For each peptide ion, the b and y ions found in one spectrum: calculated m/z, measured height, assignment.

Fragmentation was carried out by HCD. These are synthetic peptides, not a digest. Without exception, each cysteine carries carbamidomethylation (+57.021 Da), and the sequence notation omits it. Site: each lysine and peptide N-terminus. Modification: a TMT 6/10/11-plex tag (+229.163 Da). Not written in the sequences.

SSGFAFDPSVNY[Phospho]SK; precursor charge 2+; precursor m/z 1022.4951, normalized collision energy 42
[317.20,59.0] b1
[376.28,52.0] y1
[404.23,40.0] b2
[461.26,70.0] b3
[463.31,50.0] y2
[608.32,89.0] b4
[679.36,60.0] b5
[706.34,14.0] y3
[820.38,25.0] y4
[826.43,22.0] b6
[919.45,8.0] y5
[941.46,100.0] b7
[1006.48,8.0] y6
[1038.51,1.0] b8
[1103.53,32.0] y7
[1125.54,4.0] b9
[1218.56,2.0] y8
[1224.61,2.0] b10
[1338.65,2.0] b11
[1365.63,1.0] y9

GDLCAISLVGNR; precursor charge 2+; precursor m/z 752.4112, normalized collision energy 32
[175.12,39.0] y1
[287.19,12.0] b1
[289.16,4.0] y2
[346.18,18.0] y3
[402.22,100.0] b2
[445.25,12.0] y4
[515.30,22.0] b3
[558.34,9.0] y5
[645.37,27.0] y6
[675.33,31.0] b4
[746.37,50.0] b5
[758.45,16.0] y7
[829.49,21.0] y8
[859.45,44.0] b6
[946.49,43.0] b7
[989.52,34.0] y9
[1059.57,30.0] b8
[1102.60,74.0] y10
[1158.64,29.0] b9
[1215.66,9.0] b10
[1217.63,14.0] y11
[1329.70,21.0] b11

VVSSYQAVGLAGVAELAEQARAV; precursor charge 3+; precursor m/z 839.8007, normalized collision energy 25
[345.22,51.4] y3
[416.26,42.9] y4
[544.32,48.6] y5
[673.36,62.8] y6
[744.40,100.0] y7
[857.48,34.3] y8
[893.49,25.7] b6
[964.53,42.9] b7
[986.53,60.0] y9
[1057.56,88.6] y10
[1063.60,65.7] b8
[1165.14,28.6] b21²⁺
[1213.65,88.6] y12
[1304.74,22.9] b11